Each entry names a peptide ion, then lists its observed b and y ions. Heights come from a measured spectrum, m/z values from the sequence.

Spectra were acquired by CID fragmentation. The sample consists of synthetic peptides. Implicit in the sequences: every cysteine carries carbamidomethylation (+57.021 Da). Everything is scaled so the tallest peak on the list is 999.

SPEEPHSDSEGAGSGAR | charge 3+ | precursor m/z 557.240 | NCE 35
185.092 82 b2
259.638 24 y6++
288.148 12 y7++
303.178 82 y3
314.135 94 b3
339.148 82 b6++
382.664 35 b7++
390.210 188 y4
396.186 59 y9++
440.178 235 b8++
443.177 270 b4
447.231 823 y5
483.694 129 b9++
497.215 24 y11++
518.268 259 y6
540.230 223 b5
548.215 259 b10++
565.745 71 y12++
575.290 729 y7
576.726 329 b11++
612.244 259 b12++
614.271 999 y13++
640.755 106 b13++
677.289 94 b6
678.792 153 y14++
684.271 59 b14++
704.332 129 y8
743.314 588 y15++
748.300 12 b16++
764.321 35 b7
791.364 235 y9
879.348 47 b8
906.391 47 y10
966.380 24 b9
993.423 94 y11
1095.422 47 b10
1152.444 12 b11

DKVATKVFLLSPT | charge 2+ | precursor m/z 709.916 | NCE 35
217.118 230 y2
244.129 40 b2
304.150 270 y3
343.198 60 b3
414.235 50 b4
417.234 30 y4
501.803 20 b9++
503.303 20 y9++
515.282 50 b5
530.318 60 y5
538.821 10 y10++
558.345 130 b10++
588.355 50 y11++
601.861 150 b11++
643.377 100 b6
650.387 250 b12++
652.403 150 y12++
677.387 140 y6
742.446 130 b7
776.455 20 y7
889.514 150 b8
904.550 70 y8
1002.598 210 b9
1005.598 120 y9
1076.635 230 y10
1115.682 999 b10
1175.703 170 y11
1202.714 909 b11

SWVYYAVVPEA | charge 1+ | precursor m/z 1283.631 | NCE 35
699.314 20 b5
770.351 70 b6
869.419 290 b7
968.488 999 b8
1065.540 20 b9
1194.583 30 b10

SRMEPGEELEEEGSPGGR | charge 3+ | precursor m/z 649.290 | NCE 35
244.140 20 b2
289.162 20 y3
375.181 20 b3
386.215 549 y4
394.174 40 b7++
394.680 30 y8++
458.695 40 b8++
459.202 50 y9++
473.247 260 y5
504.223 170 b4
515.744 240 y10++
530.268 539 y6
579.758 280 b10++
580.265 280 y11++
601.276 150 b5
658.298 10 b6
659.311 150 y7
708.801 969 b12++
721.823 90 y14++
737.312 420 b13++
780.828 999 b14++
787.340 100 b7
788.353 200 y8
829.354 30 b15++
851.865 20 y16++
857.865 40 b16++
886.376 30 b17++
916.383 90 b8
917.396 120 y9
1029.467 110 b9
1030.480 60 y10
1158.510 60 b10
1159.523 50 y11

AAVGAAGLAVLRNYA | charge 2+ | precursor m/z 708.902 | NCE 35
253.118 30 y2
367.161 60 y3
370.208 20 b5
441.246 60 b6
498.267 20 b7
523.262 300 y4
524.301 60 y10++
525.825 150 b12++
582.846 410 b13++
588.330 10 y12++
611.351 110 b8
636.346 210 y5
637.864 100 y13++
664.378 999 b14++
673.383 20 y14++
682.388 130 b9
735.415 150 y6
781.457 180 b10
806.452 170 y7
894.541 230 b11
919.536 30 y8
976.557 140 y9
1047.595 60 y10
1050.642 350 b12
1118.632 10 y11
1164.685 130 b13
1175.653 30 y12

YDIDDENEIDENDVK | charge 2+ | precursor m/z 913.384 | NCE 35
279.098 30 b2
361.208 50 y3
392.182 30 b3
475.251 140 y4
507.209 80 b4
602.770 20 y10++
604.294 260 y5
622.235 80 b5
717.797 20 y12++
719.321 999 y6
751.278 100 b6
774.339 360 y13++
832.405 559 y7
865.321 110 b7
961.447 260 y8
994.364 200 b8
1075.490 460 y9
1107.448 300 b9
1204.533 260 y10
1222.475 150 b10
1319.560 320 y11
1351.517 110 b11
1434.587 360 y12
1465.560 50 b12
1547.671 50 y13
1580.587 130 b13
1662.698 40 y14
1679.656 90 b14

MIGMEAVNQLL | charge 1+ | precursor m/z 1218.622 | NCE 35
487.287 30 y4
562.236 20 b5
586.356 20 y5
633.273 60 b6
657.393 50 y6
732.342 210 b7
786.436 40 y7
846.385 80 b8
917.476 40 y8
974.443 460 b9
1087.527 999 b10

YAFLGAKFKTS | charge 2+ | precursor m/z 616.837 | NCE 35
207.098 190 y2
235.108 170 b2
335.193 60 y3
341.200 30 y6++
369.711 30 y7++
376.211 10 b7++
382.176 450 b3
426.253 110 y8++
449.745 40 b8++
482.261 130 y4
495.260 130 b4
499.787 849 y9++
513.792 250 b9++
535.306 210 y10++
552.282 230 b5
564.316 999 b10++
610.356 70 y5
623.319 50 b6
681.393 170 y6
738.414 999 y7
751.414 80 b7
851.499 320 y8
898.482 150 b8
998.567 140 y9
1026.577 480 b9
1069.604 30 y10

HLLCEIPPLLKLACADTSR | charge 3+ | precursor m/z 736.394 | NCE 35
251.150 117 b2
262.151 21 y2
275.135 21 y5++
327.157 11 b5++
355.150 21 y6++
363.199 74 y3
364.234 32 b3
383.699 21 b6++
390.669 11 y7++
432.226 32 b7++
447.211 32 y8++
478.226 42 y4
480.752 32 b8++
511.258 64 y9++
524.265 42 b4
537.294 11 b9++
549.263 159 y5
567.800 32 y10++
593.836 96 b10++
624.342 32 y11++
653.308 170 b5
657.884 74 b11++
672.869 191 y12++
709.293 457 y6
714.426 723 b12++
721.395 999 y13++
749.944 96 b13++
766.392 361 b6
777.937 202 y14++
780.331 404 y7
829.960 106 b14++
842.459 138 y15++
863.444 117 b7
865.478 138 b15++
893.415 393 y8
922.992 574 b16++
960.497 42 b8
973.516 117 b17++
979.016 797 y17++
1017.032 74 b18++
1021.510 106 y9
1035.558 191 y18++
1073.581 85 b9
1134.594 42 y10
1186.665 117 b10
1314.760 11 b11
1344.730 32 y12
1441.783 64 y13

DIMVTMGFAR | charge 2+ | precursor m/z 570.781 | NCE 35
175.119 80 y1
229.118 200 b2
246.156 100 y2
341.671 20 y6++
360.159 350 b3
391.205 20 y7++
393.224 160 y3
450.246 490 y4
456.725 350 y8++
459.227 420 b4
513.267 150 y9++
560.275 160 b5
581.286 280 y5
682.334 999 y6
691.315 220 b6
748.337 140 b7
781.403 480 y7
895.405 120 b8
912.443 559 y8
966.442 80 b9

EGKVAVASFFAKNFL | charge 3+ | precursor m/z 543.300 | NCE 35
243.140 20 b5++
279.170 20 y2
370.211 100 y6++
371.708 20 b8++
443.745 40 y7++
445.243 80 b9++
485.272 10 b5
487.261 60 y8++
518.777 130 b10++
521.308 80 y4
522.779 40 y9++
554.295 20 b11++
584.340 20 b6
592.345 190 y5
618.343 100 b12++
655.377 30 b7
675.364 180 b13++
739.414 320 y6
742.409 40 b8
748.898 999 b14++
749.924 190 y14++
886.482 20 y7
889.478 40 b9

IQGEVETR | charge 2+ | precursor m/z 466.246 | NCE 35
175.119 10 y1
242.150 450 b2
276.167 130 y2
299.171 40 b3
405.209 100 y3
409.704 240 y7++
428.214 60 b4
504.278 160 y4
527.282 20 b5
633.320 60 y5
656.325 40 b6
690.342 999 y6
818.400 70 y7

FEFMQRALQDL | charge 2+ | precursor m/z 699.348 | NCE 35
247.129 70 y2
277.118 150 b2
358.208 70 y6++
375.187 200 y3
424.187 130 b3
455.716 40 b7++
488.271 100 y4
512.258 120 b8++
555.227 70 b4
559.309 100 y5
561.292 120 y9++
576.287 450 b9++
625.814 110 y10++
633.800 999 b10++
683.286 80 b5
715.410 160 y6
839.387 200 b6
843.468 190 y7
910.424 250 b7
974.509 120 y8
1023.508 659 b8
1121.577 170 y9
1151.567 240 b9
1266.594 20 b10